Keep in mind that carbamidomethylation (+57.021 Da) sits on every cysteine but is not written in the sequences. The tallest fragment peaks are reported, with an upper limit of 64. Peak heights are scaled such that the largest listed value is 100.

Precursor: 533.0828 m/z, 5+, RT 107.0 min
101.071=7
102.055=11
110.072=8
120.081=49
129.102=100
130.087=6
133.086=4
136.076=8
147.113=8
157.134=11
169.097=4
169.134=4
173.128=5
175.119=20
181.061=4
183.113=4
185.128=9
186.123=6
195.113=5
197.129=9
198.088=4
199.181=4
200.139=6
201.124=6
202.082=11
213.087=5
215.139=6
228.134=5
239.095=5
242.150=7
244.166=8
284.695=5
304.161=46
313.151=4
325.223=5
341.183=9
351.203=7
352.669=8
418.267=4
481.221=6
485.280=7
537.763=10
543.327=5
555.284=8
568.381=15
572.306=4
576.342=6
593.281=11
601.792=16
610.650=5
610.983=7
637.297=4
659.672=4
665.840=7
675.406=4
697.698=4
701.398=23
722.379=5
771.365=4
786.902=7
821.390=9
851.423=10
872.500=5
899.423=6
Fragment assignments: {"120.081": "imm. F", "304.161": "y2", "175.119": "y1", "601.792": "y9(2+)", "102.055": "imm. E", "593.281": "y9-NH3(2+)", "537.763": "y8(2+)", "851.423": "y13(2+)", "352.669": "y5(2+)", "101.071": "imm. Q", "610.983": "y14(3+) M+1", "665.840": "y10(2+)", "786.902": "y12(2+)", "481.221": "y7(2+)", "610.650": "y14(3+)", "722.379": "y11(2+)", "572.306": "b5", "659.672": "y15(3+)", "313.151": "b3-NH3"}
Candidate sequences: {"KSNLELFKEELKQIQEERDER": 0.99}
PTMs: none; Formula: C114H189N33O40; Error: +0.2 ppm; Share of listed intensity explained: 38%; Bonds covered: 13 of 20; From protein: U2 snRNP-associated SURP motif-containing protein (U2SURP, O15042); Protein positions: 201-221; Species: Homo sapiens; Neutral mass: 2660.378 Da

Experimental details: Sample origin: Homo sapiens. Recorded for this sample: material: peripheral blood mononuclear cells; treatment: inflammatory stimulation; extract: nuclear proteins; method: Q Exactive LC-MS/MS. The protein sample was treated with trypsin for digestion. The experiment used HCD for fragmentation.